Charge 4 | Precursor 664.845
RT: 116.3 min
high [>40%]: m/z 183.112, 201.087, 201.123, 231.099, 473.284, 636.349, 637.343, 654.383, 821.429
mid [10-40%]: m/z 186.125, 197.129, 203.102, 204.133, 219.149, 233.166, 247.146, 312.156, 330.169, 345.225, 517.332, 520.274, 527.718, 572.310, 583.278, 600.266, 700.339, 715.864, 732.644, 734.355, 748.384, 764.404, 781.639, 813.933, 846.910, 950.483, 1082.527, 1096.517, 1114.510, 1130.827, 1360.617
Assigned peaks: b2 (201.123) | y5 (636.349) | y7 (821.429) | b2-H2O (183.112) | y4 (473.284) | internal TE (231.099) | b3-H2O (312.156) | y3 (345.225) | y6 (764.404) | y8 (950.483) | b3 (330.169) | b7 (700.339) | internal TE-CO (203.102) | b6-H2O (583.278)
Rank 1: VTEVDGVLDALHGSVLTEGQYQAVR, probability 0.90
Modifications: none
Matched intensity: 47%
Bonds covered: 9 of 24
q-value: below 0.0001
Species: Mus musculus
Residues whose order the peaks leave open: V1-T2, V4-V7, L8-T17, A23-R25

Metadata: Organism of origin: Mus musculus. Cleaved with trypsin. Instrument: Orbitrap Exploris 480 (fragmentation by HCD).